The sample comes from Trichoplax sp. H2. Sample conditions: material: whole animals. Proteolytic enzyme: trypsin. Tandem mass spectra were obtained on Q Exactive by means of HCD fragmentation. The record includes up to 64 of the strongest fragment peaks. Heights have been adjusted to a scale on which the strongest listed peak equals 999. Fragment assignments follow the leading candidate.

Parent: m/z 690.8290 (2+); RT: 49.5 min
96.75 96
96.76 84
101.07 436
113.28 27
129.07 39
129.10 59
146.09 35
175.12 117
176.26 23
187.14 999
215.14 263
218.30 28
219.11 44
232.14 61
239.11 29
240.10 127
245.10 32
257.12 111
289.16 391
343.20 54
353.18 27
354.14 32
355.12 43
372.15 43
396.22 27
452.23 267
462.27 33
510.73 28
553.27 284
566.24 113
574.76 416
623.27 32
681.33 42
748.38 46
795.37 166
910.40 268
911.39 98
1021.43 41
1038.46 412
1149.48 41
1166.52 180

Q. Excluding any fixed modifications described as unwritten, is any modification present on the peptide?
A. No, none to report.

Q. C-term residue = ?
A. R, that is, arginine.

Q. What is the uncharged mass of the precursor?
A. From (m/z − 1.00728) × 2 we get 1379.643 Da.

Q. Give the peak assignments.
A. y_1 +R (175.12); y_2 +G (232.14); y_3 +G (289.16); y_4 +Y (452.23); y_5 +T (553.27); y_6 +Q (681.33); y_7 +N (795.37); y_8 +D (910.40); y_9 +Q (1038.46); y_10 +Q (1166.52); b_2 +TL (215.14); b_3 +Q (343.20); y_9-NH3 (1021.43); y_9-H2O 2+ (510.73); y_10-H2O 2+ (574.76); a_2 (187.14); int QQ (257.12); int QQD (372.15); immonium Q (101.07)

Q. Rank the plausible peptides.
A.
1. TLQQDNQTYGGR 99%